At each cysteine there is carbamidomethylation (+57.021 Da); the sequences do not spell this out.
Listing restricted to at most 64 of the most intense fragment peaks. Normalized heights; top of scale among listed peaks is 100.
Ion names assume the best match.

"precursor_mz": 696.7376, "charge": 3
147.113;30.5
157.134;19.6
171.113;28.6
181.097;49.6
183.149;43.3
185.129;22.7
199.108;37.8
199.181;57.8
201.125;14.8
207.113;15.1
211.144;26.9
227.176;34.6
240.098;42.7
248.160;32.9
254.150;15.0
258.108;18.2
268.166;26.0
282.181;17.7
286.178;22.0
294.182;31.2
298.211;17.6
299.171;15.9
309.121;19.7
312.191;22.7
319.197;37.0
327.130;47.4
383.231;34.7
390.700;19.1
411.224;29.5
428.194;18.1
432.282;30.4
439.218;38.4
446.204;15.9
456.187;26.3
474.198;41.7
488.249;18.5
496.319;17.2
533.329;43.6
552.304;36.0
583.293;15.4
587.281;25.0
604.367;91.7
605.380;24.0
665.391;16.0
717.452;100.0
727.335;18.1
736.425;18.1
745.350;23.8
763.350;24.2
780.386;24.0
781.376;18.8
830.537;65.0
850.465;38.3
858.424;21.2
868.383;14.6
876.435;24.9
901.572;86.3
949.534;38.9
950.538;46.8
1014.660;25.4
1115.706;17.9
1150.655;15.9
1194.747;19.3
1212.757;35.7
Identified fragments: y_1 at 147.113; y_2 at 248.160; y_3 at 319.197; y_4 at 432.282; y_5 at 533.329; y_6 at 604.367; y_7 at 717.452; y_8 at 830.537; y_9 at 901.572; y_10 at 1014.660; y_11 at 1115.706; y_12 at 1212.757; b_2 at 258.108; y_12-H2O at 1194.747; b_2-H2O at 240.098; b_3-H2O at 327.130; b_4-H2O at 474.198; b_5-H2O at 587.281; b_7-H2O at 745.350; internal-AL-CO at 157.134; internal-PT-CO at 171.113; internal-PT-H2O at 181.097; internal-LP-CO at 183.149; internal-AL at 185.129; internal-PT at 199.108; internal-IL-CO at 199.181; internal-IS at 201.125; internal-LP at 211.144; internal-IL at 227.176; internal-TIA-H2O at 268.166; internal-ALP at 282.181; internal-TIA at 286.178; internal-LPT-H2O at 294.182; internal-IAI at 298.211; internal-LPT at 312.191; internal-ALPT at 383.231
Candidates:
1. EQSFISALPTIAILATLATK - 0.99
Mods: none | Chemical formula: C96H162N22O29 | Backbone bonds with an ion: 13 of 19 | Order not shown by the fragments: E1-Q2, S3-L8

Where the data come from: This sample is of Trichuris suis origin. The digest was prepared with trypsin. Instrument = Q Exactive.